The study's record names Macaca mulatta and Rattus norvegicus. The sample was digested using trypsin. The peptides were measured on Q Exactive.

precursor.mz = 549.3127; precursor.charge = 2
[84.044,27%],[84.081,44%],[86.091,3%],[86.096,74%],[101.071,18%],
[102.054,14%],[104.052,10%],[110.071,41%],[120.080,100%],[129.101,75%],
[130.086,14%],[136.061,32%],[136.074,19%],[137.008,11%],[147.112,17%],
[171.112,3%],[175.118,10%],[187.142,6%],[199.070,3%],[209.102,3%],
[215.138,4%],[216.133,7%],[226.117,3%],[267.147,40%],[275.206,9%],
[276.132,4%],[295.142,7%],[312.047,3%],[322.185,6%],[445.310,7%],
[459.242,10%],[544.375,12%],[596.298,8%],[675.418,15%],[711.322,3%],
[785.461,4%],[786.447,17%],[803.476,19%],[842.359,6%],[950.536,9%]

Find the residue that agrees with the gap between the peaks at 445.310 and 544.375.
gap=99.065; residue=valine (V); residue mass=99.068

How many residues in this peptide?
9 residues.

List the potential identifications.
FFQMVGLKK
Conf.: very strong
Next best: -

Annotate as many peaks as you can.
Q-NH3 immonium at 84.044, K-NH3 immonium at 84.081, L/I immonium at 86.096, Q immonium at 101.071, M immonium at 104.052, F immonium at 120.080, y1-H2O at 129.101, y1-NH3 at 130.086, y1 at 147.112, internal-GL at 171.112, a2 at 267.147, y2 at 275.206, internal-FQ at 276.132, b2 at 295.142, y4 at 445.310, y5 at 544.375, y6 at 675.418, y7-NH3 at 786.447, y7 at 803.476, y8 at 950.536

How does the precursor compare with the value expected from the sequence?
Calculated m/z: 549.3124; error: +0.5 ppm.

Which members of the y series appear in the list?
y1, y2, y4, y5, y6, y7 and y8.